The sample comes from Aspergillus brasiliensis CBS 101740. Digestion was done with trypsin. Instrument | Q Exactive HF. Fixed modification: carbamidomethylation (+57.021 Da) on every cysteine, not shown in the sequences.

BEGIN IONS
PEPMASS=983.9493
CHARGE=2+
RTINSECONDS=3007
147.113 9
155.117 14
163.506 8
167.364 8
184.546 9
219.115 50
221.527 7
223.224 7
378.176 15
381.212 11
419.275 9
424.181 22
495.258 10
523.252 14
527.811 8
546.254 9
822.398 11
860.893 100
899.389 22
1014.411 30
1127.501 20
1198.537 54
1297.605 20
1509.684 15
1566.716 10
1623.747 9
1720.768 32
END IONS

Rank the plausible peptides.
{"M[Oxidation]VPGGPDVALDCTAGEYAK": "99%"}

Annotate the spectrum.
147.113,y1
381.212,y3
899.389,y8
1014.411,y9
1127.501,y10
1198.537,y11
1297.605,y12
1509.684,y14
1566.716,y15
1720.768,y17
860.893,y17²⁺
219.115,a2
424.181,internal-PGGPD
523.252,internal-PGGPDV